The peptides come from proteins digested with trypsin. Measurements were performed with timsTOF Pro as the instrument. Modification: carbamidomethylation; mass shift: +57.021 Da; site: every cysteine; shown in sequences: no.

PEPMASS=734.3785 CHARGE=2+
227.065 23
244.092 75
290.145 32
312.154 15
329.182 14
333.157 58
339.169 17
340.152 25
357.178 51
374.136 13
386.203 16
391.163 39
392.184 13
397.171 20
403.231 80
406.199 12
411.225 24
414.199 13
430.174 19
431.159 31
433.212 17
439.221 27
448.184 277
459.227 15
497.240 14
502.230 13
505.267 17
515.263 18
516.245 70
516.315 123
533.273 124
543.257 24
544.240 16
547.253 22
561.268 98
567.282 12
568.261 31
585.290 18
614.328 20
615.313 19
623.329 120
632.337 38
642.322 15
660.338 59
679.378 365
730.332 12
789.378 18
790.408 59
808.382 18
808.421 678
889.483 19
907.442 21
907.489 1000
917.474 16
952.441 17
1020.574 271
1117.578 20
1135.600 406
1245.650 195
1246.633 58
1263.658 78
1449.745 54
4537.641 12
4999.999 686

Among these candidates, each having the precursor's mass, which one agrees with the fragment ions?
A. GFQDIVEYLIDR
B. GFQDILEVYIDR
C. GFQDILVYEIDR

Select A (GFQDIVEYLIDR).

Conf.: near certain, 99%
Peak identities: [(244.092, "QD internal"), (290.145, "y2"), (333.157, "b3"), (357.178, "QDI internal"), (386.203, "y3-NH3"), (391.163, "FQD internal"), (392.184, "VEY internal"), (403.231, "y3"), (406.199, "EYL internal"), (430.174, "b4-H2O"), (431.159, "b4-NH3"), (448.184, "b4"), (505.267, "IVEY internal"), (516.315, "y4"), (533.273, "a5"), (543.257, "b5-H2O"), (544.240, "b5-NH3"), (561.268, "b5"), (623.329, "y10-H2O 2+"), (632.337, "y10 2+"), (642.322, "b6-H2O"), (660.338, "b6"), (679.378, "y5"), (789.378, "b7"), (790.408, "y6-H2O"), (808.421, "y6"), (889.483, "y7-H2O"), (907.489, "y7"), (952.441, "b8"), (1020.574, "y8"), (1135.600, "y9"), (1245.650, "y10-H2O"), (1246.633, "y10-NH3"), (1263.658, "y10")]